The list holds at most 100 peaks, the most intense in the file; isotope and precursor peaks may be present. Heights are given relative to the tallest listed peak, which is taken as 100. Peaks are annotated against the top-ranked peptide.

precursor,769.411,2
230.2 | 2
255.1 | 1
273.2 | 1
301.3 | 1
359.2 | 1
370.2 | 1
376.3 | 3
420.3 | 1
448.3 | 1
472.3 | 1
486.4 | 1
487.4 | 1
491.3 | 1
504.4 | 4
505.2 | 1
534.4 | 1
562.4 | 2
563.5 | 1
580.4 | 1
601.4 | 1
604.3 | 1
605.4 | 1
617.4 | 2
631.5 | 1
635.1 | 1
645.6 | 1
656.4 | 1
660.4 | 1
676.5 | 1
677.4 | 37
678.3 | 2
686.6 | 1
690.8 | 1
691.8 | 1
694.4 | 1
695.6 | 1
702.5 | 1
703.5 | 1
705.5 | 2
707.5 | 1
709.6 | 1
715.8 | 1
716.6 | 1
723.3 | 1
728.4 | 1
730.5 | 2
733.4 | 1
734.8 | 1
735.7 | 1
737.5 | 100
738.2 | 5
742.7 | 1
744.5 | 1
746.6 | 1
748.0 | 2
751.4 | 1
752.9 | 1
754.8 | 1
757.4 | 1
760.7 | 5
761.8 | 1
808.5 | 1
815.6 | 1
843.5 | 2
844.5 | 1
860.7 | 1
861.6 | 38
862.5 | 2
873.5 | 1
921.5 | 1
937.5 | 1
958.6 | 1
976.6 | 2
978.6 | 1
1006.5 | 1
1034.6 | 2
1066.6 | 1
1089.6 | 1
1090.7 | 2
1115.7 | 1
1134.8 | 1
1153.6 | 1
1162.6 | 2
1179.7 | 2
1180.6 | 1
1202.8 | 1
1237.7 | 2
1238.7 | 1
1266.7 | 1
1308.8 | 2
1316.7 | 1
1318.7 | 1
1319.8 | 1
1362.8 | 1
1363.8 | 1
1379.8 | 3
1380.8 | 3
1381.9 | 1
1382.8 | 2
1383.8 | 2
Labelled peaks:
mz,ion
730.5,b4
760.7,precursor-H2O++
843.5,b5
844.5,b5 13C
1162.6,y9-NH3
Suggested sequence: (+229.16)-ELEEIYM(+15.99)LPR (highly likely, 90%)
Mods: a TMT 6/10/11-plex tag on the N-terminus and oxidation on M7; Elemental formula: C66[13C]4H113N14[15N]O21S; Calculated mass: 1536.8061 Da; Precursor neutral mass: 1536.807 Da

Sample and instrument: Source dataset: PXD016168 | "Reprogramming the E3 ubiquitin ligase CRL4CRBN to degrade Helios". The material is from Homo sapiens. The sample: run type: fraction series; strain: Jurkat; material: cells; health: T-cell acute lymphoblastic leukemia cell line; time: 4 hours; tmt channels: vehicle (DMSO) x3, ALV1 1 µM, ALV2 1 µM; fraction: 11. The enzyme used for digestion was trypsin. The instrument was Orbitrap Fusion Lumos, and the fragmentation method was CID. Fragments were measured at unit resolution, so match them within 0.5 m/z.